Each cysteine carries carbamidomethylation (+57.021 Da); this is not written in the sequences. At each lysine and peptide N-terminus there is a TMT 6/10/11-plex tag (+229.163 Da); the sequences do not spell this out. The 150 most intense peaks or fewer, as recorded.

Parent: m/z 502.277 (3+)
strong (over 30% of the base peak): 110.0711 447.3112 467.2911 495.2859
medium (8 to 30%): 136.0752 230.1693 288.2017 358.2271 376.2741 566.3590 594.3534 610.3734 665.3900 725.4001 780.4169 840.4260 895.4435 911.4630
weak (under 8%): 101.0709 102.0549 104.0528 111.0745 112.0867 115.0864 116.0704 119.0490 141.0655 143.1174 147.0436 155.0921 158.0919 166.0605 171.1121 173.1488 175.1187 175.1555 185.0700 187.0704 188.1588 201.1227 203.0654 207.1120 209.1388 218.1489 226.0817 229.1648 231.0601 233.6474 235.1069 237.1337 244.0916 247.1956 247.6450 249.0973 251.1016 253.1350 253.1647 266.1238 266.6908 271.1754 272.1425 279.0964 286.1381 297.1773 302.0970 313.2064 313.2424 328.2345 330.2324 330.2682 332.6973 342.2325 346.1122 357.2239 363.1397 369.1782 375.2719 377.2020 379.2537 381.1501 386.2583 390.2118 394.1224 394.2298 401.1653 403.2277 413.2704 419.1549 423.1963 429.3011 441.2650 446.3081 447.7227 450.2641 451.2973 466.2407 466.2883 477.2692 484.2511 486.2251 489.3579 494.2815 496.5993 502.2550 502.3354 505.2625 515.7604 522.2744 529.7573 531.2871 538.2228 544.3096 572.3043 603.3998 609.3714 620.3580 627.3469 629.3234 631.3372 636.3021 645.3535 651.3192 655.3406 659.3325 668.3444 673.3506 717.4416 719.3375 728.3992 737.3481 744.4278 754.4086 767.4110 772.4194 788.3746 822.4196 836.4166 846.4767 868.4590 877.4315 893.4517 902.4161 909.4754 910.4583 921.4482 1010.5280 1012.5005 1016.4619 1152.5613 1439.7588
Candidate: QHVADDYAK (99%)
Molecular formula: C61[13C]8H107N15[15N]2O20 | Theoretical neutral mass: 1503.8087 Da | Cleavages seen: 8 of 8 | From protein: Alpha-mannosidase (NEMVEDRAFT_v1g244860, A7SFA1) | Location: 425-433 | Order not fixed by the main ion series: none
Fragment assignments: 376.2741 (y(1)), 447.3112 (y(2)), 610.3734 (y(3)), 725.4001 (y(4)), 840.4260 (y(5)), 911.4630 (y(6)), 1010.5280 (y(7)), 358.2271 (b(1)), 495.2859 (b(2)), 594.3534 (b(3)), 665.3900 (b(4)), 780.4169 (b(5)), 895.4435 (b(6)), 529.7573 (b(7)++), 429.3011 (y(2)-H2O), 297.1773 (y(3)-NH3++), 822.4196 (y(5)-H2O), 893.4517 (y(6)-H2O), 447.7227 (y(6)-NH3++), 877.4315 (b(6)-H2O), 330.2324 (a(1)), 467.2911 (a(2)), 566.3590 (a(3)), 496.5993 (parent-NH3+++), 143.1174 (int VA-CO), 171.1121 (int VA), 187.0704 (int AD), 203.0654 (int DD-CO), 207.1120 (int YA-CO), 209.1388 (int HV-CO), 231.0601 (int DD), 235.1069 (int YA), 237.1337 (int HV), 251.1016 (int DY-CO), 279.0964 (int DY), 286.1381 (int VAD), 302.0970 (int ADD), 394.1224 (int DDY), 401.1653 (int VADD), 423.1963 (int HVAD), 101.0709 (imm Q), 110.0711 (imm H), 136.0752 (imm Y), 230.1693 (tag ion), 111.0745 (imm H isotope)

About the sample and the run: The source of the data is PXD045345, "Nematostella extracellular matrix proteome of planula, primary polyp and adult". The sample was sourced from Nematostella vectensis. Sample details: material: decellularized mesoglea (extracellular matrix). For digestion, trypsin was used. Tandem mass spectra were obtained on Q Exactive.